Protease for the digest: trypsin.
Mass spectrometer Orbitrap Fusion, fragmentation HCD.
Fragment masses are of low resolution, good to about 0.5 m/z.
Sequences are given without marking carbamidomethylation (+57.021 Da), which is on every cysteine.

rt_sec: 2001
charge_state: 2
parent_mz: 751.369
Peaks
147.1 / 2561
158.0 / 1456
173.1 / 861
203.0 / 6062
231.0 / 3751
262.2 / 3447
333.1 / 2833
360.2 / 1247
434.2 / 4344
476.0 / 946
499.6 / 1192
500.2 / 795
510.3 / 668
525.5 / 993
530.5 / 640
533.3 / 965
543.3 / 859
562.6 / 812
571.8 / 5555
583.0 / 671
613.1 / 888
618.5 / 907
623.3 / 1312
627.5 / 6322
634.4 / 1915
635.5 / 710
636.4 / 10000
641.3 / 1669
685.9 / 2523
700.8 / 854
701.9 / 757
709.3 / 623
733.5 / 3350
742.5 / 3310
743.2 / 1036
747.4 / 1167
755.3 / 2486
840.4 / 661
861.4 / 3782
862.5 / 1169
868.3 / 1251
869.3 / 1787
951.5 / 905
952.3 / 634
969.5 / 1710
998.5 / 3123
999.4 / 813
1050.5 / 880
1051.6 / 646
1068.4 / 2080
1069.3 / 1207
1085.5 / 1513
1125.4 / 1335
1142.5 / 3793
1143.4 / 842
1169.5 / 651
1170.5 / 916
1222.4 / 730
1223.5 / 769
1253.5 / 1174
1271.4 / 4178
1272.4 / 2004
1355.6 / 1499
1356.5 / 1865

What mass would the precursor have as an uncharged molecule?
It is 1500.723 Da, since (m/z − 1.00728) × 2 gives that value.

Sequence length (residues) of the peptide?
Length: 14 residues.

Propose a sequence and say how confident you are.
MVEGSHNITVTADK (firm)

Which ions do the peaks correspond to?
147.1 -> y1+; 203.0 -> a2+; 231.0 -> b2+; 262.2 -> y2+; 333.1 -> y3+; 360.2 -> b3+; 434.2 -> y4+; 499.6 -> y9++; 533.3 -> y5+; 543.3 -> y10++; 571.8 -> y11++; 613.1 -> a6+; 623.3 -> b6-H2O+; 634.4 -> y6+; 635.5 -> y6+ isotope; 636.4 -> y12++; 641.3 -> b6+; 685.9 -> y13++; 742.5 -> parent-H2O++; 747.4 -> y7+; 755.3 -> b7+; 840.4 -> a8+; 861.4 -> y8+; 862.5 -> y8+ isotope; 868.3 -> b8+; 951.5 -> b9-H2O+; 969.5 -> b9+; 998.5 -> y9+; 999.4 -> y9+ isotope; 1050.5 -> b10-H2O+; 1051.6 -> b10-H2O+ isotope; 1068.4 -> b10+; 1069.3 -> b10+ isotope; 1085.5 -> y10+; 1125.4 -> y11-NH3+; 1142.5 -> y11+; 1143.4 -> y11+ isotope; 1169.5 -> b11+; 1222.4 -> b12-H2O+; 1223.5 -> b12-NH3+; 1253.5 -> y12-H2O+; 1271.4 -> y12+; 1272.4 -> y12+ isotope; 1355.6 -> b13+

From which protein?
DJ-1 family protein (HMPREF0389_00673, D6GPQ0), residues 41 to 54.